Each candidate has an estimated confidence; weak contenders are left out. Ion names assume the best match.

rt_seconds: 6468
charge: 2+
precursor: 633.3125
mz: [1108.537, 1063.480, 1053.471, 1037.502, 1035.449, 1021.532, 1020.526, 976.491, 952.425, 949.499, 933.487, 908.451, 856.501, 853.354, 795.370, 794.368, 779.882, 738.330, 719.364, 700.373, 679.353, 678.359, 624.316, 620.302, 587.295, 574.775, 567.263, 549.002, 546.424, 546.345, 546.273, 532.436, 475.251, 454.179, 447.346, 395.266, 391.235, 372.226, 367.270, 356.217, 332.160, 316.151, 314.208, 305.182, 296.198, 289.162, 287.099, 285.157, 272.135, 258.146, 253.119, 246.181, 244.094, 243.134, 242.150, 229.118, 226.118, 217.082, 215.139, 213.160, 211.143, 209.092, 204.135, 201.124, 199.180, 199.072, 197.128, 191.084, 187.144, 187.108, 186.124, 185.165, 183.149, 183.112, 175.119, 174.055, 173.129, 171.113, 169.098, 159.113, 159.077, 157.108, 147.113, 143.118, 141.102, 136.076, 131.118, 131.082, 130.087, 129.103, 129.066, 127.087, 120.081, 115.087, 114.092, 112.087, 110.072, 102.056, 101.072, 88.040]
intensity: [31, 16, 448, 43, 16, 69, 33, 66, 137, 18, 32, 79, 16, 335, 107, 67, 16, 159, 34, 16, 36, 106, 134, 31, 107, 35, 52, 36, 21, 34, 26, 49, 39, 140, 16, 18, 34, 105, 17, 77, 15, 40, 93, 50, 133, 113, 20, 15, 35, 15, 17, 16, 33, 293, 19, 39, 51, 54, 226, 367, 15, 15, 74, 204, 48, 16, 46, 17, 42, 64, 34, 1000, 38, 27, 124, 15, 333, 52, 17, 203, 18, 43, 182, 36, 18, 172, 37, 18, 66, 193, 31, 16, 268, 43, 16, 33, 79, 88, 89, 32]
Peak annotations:
185.165: a2
1053.471: y10
213.160: b2
853.354: y8
173.129: internal-TV-CO
215.139: internal-IT
201.124: internal-TV
129.103: y1-H2O
147.113: y1
738.330: y7
454.179: y4
952.425: y9
624.316: precursor-H2O²⁺
296.198: b3-H2O
314.208: b3
204.135: y2
130.087: y1-NH3
187.108: y2-NH3
567.263: y5
305.182: y3
197.128: internal-IT-H2O
187.144: internal-IT-CO
316.151: internal-TVD
574.775: y11-H2O²⁺
186.124: y2-H2O
88.040: imm. D
183.112: internal-TV-H2O
287.099: internal-DGN
395.266: b4-H2O
159.077: internal-TG
131.082: internal-TG-CO
285.157: internal-GNI
Candidate: VITVDGNIC(mmts)TGK (prob. 99%)
PTMs: methylthio (MMTS) blocking on C9
Elemental formula: C52H92N14O18S2
Bonds covered: 9 of 11
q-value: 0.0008
Protein match: NADH dehydrogenase [ubiquinone] 1 alpha subcomplex subunit 10, mitochondrial (NDUFA10, O95299)
Protein positions: 59-70
Stretches of unproven order: V1-I2, G6-N7

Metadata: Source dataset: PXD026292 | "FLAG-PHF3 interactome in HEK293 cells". The sample is from Homo sapiens. The protease used was trypsin. The spectra come from Q Exactive, and fragmentation was by HCD.